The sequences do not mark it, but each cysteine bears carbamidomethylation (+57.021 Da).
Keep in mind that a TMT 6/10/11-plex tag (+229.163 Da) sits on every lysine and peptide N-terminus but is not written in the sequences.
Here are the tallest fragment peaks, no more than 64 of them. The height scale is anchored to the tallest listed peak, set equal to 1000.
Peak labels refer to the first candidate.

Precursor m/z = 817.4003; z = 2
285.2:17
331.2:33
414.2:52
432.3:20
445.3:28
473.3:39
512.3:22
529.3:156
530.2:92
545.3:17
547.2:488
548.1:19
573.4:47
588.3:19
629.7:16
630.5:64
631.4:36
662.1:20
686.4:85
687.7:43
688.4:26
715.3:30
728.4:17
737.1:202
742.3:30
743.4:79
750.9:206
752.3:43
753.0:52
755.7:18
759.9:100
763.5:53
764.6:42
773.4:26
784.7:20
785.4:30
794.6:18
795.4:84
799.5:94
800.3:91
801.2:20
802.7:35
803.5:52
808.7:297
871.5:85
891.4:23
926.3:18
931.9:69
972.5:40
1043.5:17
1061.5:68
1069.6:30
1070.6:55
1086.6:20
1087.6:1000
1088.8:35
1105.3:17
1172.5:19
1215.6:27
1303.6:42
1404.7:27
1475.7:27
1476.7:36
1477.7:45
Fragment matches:
mz,ion
1087.6,b8+
547.2,y4+
808.7,prec-H2O++
750.9,b11++
529.3,y4-H2O+
686.4,b10++
871.5,b6+
743.4,b5+
1061.5,y9+
630.5,b4+
1070.6,b8-NH3+
573.4,b3+
1303.6,y11+
972.5,b7+
331.2,b1+
1069.6,b8-H2O+
445.3,b2+
1215.6,b9+
891.4,y7+
548.1,y4+ iso1
1043.5,y9-H2O+
Rank 1: TNQGLQTDQRED - 99%
PTMs: only the fixed ones | Matched intensity: 62% | Cleavages seen: 11 of 11 | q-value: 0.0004 | Protein match: Complement C3 (C3, P01026) | Location: 647-658 | Stretches of unproven order: none

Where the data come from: Sample from Rattus norvegicus. The sample: strain: Han Wistar (RjHan:WI); time: 12 weeks on diet; diet: CDAA and CSAA animals mixed in one TMT plex. Enzyme used for proteolysis: trypsin. Data were collected with CID fragmentation on Orbitrap Fusion Lumos. MS2 resolution: low (0.5 m/z tolerance).